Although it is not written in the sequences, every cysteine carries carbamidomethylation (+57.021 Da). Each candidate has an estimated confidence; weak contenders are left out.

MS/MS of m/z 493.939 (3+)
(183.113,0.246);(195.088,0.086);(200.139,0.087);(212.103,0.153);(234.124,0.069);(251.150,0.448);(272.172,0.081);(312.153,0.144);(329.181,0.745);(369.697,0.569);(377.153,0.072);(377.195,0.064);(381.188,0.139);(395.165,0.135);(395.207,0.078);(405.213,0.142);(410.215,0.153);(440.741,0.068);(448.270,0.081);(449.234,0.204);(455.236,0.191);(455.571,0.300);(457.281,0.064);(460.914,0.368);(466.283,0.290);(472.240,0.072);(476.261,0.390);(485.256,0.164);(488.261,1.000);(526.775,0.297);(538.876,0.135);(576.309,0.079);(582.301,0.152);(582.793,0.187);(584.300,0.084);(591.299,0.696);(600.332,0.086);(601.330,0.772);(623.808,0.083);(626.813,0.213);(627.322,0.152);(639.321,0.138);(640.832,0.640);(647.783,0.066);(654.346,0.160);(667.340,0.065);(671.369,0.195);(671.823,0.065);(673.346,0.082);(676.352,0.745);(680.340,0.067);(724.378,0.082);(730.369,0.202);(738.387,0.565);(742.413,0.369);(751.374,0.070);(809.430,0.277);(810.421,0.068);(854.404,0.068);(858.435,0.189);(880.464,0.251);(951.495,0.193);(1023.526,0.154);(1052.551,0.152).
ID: KAVETAAAHGSKPNV (0.99)
Modifications: none; Theoretical neutral mass: 1478.7841 Da; Intensity explained: 70%; Bond coverage: 11 of 14; Source protein: Protein-glutamine gamma-glutamyltransferase K (TGM1, P22735); Species: Homo sapiens; Order not fixed by the main ion series: G10-S11, P13-V15
What each peak is:
  183.113 b2-NH3
  195.088 internal HG
  200.139 b2
  212.103 internal PN
  312.153 y3-NH3
  329.181 y3
  369.697 y7^2
  405.213 y8^2
  410.215 internal HGSK
  440.741 y9^2
  457.281 y4
  476.261 y10^2
  488.261 parent-NH3^3
  526.775 y11^2
  576.309 b12^2
  582.301 y12-H2O^2
  582.793 y12-NH3^2
  584.300 y6-NH3
  591.299 y12^2
  600.332 b6
  601.330 y6
  640.832 y13^2
  654.346 b7-NH3
  667.340 y14-H2O^2
  671.369 b7
  673.346 b14-NH3^2
  676.352 y14^2
  738.387 y7
  742.413 b8
  809.430 y8
  880.464 y9
  951.495 y10
  1023.526 b11
  1052.551 y11

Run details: The sample was sourced from Homo sapiens. Sample details: material: exosomes (extracellular vesicles) from AML blasts; clinical group: acute myeloid leukemia; method: LC-MS/MS, Q Exactive. The method of fragmentation was HCD.